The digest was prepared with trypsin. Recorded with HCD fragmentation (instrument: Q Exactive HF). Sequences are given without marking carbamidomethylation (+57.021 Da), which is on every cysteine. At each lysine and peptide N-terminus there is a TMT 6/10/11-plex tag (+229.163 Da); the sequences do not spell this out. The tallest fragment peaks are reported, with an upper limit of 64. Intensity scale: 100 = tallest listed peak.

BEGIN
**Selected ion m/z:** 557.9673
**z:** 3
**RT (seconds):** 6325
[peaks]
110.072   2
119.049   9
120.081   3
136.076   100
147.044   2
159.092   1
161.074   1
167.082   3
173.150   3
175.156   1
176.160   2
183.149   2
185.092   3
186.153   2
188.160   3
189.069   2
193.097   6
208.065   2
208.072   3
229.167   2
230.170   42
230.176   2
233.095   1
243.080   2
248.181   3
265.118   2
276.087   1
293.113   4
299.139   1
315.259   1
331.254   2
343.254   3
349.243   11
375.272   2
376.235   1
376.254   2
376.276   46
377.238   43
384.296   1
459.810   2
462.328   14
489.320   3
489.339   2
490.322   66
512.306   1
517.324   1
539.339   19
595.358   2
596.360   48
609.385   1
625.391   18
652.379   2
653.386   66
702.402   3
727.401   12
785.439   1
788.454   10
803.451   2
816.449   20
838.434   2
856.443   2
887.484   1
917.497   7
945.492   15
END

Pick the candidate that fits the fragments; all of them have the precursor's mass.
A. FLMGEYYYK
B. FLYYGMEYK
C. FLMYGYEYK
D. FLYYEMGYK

Best fit: D

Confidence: 99%
Ion assignments:
immonium F 120.081
immonium Y 136.076
internal MG-CO 161.074
internal MG 189.069
cleaved tag 230.170
internal YE-CO 265.118
internal YE 293.113
a(1) 349.243
y(1) 376.276
b(1) 377.238
a(2) 462.328
b(2) 490.322
y(2) 539.339
y(3) 596.360
a(3) 625.391
b(3) 653.386
y(4) 727.401
a(4) 788.454
b(4) 816.449
y(5)-H2O 838.434
y(5) 856.443
a(5) 917.497
b(5) 945.492